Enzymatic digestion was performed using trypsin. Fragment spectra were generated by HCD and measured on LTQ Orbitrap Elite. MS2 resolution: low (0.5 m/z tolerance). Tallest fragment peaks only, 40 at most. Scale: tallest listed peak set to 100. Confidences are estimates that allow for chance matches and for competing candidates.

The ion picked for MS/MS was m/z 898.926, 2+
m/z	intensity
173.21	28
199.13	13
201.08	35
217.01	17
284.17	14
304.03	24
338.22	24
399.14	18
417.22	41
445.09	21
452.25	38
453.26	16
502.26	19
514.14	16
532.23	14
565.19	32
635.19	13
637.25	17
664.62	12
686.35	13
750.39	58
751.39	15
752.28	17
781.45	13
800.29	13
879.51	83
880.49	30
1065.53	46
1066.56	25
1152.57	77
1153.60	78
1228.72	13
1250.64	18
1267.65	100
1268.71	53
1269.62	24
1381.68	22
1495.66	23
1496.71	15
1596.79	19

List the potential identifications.
LSTDLDSWENAINYR [very strong, 99%]

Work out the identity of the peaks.
ion	m/z
y2 +YR	338.22
y3 +N	452.25
y4 +I	565.19
y6 +NA	750.39
y7 +E	879.51
y8 +W	1065.53
y9 +S	1152.57
y10 +D	1267.65
y12 +DL	1495.66
y13 +T	1596.79
b2 +LS	201.08
b4 +TD	417.22
y10-NH3	1250.64
b3-H2O	284.17
b4-H2O	399.14
a2	173.21
a5	502.26
y6 iso1	751.39
y7 iso1	880.49
y8 iso1	1066.56
y10 iso1	1268.71
y12 iso1	1496.71

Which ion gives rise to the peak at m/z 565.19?
m/z 565.19 is y4: the last 4 residues (INYR), charge 1+.

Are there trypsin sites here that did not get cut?
No site was missed.